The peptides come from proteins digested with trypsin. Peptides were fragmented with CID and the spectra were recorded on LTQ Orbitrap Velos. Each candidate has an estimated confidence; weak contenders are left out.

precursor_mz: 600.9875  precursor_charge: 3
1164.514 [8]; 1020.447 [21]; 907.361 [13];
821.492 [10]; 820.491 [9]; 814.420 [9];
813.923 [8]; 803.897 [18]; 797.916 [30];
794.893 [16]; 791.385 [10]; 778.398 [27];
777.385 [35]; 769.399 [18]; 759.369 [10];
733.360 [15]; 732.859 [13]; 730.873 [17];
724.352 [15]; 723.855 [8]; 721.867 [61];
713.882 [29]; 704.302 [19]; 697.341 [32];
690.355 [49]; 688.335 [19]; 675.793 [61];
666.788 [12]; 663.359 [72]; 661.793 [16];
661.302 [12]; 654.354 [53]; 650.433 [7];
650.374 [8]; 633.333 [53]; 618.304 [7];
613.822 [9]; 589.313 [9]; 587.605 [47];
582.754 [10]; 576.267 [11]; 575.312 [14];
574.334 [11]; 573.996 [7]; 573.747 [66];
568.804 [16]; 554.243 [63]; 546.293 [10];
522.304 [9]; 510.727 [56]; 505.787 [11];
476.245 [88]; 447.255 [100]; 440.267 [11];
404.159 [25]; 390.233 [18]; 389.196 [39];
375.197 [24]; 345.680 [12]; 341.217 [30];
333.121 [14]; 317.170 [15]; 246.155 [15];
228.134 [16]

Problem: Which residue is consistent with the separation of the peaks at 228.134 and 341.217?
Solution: The gap comes to 113.083. The residue that fits is leucine or isoleucine (L/I), residue mass 113.084.

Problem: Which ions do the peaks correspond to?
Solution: 246.16 = y2, 375.20 = y3, 476.25 = y4, 575.31 = y5, 791.39 = y7, 576.27 = y11++, 730.87 = y14++, 228.13 = b2, 341.22 = b3, 721.87 = y14-H2O++

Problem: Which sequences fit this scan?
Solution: LNIPVLSAAMDTVTEAR
Assignment confidence: 99%

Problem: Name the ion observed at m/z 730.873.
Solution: m/z 730.873 represents y14++, namely the last 14 residues (PVLSAAMDTVTEAR), charge 2+.

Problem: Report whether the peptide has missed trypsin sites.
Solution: None were missed.